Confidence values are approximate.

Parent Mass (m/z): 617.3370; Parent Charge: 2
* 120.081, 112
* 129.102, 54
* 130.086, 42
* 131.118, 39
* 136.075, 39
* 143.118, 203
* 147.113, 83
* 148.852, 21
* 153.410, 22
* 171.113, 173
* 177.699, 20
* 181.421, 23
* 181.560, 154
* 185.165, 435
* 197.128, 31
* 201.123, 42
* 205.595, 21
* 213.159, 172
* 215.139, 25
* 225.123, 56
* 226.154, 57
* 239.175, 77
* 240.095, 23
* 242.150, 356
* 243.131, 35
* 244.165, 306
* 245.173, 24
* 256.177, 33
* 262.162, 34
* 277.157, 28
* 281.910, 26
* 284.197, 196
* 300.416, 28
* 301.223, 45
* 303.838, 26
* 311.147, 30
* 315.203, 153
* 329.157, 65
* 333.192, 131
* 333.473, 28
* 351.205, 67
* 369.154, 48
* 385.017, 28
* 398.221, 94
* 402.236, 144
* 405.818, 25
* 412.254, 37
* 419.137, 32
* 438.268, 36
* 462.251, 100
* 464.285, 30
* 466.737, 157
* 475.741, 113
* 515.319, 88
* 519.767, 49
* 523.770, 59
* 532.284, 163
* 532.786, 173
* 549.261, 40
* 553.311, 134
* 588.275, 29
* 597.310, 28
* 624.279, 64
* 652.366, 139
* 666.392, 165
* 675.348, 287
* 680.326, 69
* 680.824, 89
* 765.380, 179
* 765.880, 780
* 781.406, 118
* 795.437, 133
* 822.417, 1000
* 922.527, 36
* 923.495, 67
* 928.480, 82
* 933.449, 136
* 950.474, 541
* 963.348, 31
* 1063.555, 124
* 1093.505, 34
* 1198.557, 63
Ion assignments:
* 120.081 = immonium F
* 129.102 = y1-H2O
* 130.086 = y1-NH3
* 143.118 = a2
* 147.113 = y1
* 171.113 = b2
* 201.123 = int(LS)
* 226.154 = y2-H2O
* 242.150 = int(IQ)
* 244.165 = y2
* 284.197 = b3
* 315.203 = y3
* 402.236 = y4
* 412.254 = b4
* 466.737 = y8-H2O^2+
* 475.741 = y8^2+
* 515.319 = y5
* 523.770 = y9-NH3^2+
* 532.284 = y9^2+
* 532.786 = y9^2+ iso1
* 675.348 = y6
* 822.417 = y7
* 933.449 = y8-NH3
* 950.474 = y8
* 1063.555 = y9
Likeliest peptide: GLIQFC(+57.02)LSAPK (confidence 99%)
Modified residues: carbamidomethylation on C6 | Theoretical neutral mass: 1232.6587 Da | Mass error: +0.6 ppm | Intensity explained: 52% | Bonds covered: 9 of 10 | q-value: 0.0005 | Termini: one end was not made by the enzyme

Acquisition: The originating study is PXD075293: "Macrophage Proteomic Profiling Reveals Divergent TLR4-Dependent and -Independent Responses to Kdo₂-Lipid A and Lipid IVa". The analysed material came from Mus musculus. Sample conditions: strain: immortalized bone-marrow-derived macrophages (iBMDM); material: cells; genotype: wild type; treatment: Pam3CSK4 priming then transfected Kdo2-lipid A (double stimulation); time: 6 h priming then 24 h transfection. Digested with trypsin. Spectra were acquired by HCD fragmentation; the instrument was LTQ Orbitrap Elite.